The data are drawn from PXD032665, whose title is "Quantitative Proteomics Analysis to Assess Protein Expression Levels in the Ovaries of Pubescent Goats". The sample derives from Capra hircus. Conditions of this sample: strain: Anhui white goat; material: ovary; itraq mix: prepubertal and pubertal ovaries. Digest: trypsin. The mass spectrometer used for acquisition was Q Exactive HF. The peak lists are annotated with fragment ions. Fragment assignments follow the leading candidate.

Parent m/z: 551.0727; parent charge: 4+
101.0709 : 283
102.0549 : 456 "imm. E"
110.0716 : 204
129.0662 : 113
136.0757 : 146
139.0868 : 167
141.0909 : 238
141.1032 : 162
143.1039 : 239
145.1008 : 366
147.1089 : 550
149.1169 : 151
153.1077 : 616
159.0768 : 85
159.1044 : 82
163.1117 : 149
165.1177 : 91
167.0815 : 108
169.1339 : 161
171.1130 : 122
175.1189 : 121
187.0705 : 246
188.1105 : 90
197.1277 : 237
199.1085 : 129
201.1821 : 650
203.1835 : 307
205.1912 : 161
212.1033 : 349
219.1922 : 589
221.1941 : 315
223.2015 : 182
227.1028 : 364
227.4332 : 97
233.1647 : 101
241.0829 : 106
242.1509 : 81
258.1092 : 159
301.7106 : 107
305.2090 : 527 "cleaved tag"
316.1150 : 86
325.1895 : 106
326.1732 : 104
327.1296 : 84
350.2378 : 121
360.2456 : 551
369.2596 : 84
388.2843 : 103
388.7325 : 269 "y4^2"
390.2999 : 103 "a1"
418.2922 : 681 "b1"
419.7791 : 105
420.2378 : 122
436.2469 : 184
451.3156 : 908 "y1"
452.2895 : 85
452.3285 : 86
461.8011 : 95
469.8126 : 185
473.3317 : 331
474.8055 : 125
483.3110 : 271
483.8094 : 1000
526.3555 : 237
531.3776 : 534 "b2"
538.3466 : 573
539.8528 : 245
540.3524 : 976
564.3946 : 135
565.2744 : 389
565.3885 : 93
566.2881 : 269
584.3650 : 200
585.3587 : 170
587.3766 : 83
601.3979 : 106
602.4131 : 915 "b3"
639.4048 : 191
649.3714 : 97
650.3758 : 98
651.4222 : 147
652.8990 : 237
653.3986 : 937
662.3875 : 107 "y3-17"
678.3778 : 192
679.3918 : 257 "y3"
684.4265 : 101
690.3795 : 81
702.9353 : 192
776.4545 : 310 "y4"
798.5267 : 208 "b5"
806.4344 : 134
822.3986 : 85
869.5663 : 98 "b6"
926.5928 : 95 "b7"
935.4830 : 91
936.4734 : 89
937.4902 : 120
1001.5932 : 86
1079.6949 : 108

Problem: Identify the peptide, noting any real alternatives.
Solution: [iTRAQ8plex]-LIAPVAGEEGAIPNNK[iTRAQ8plex]
How sure: 99%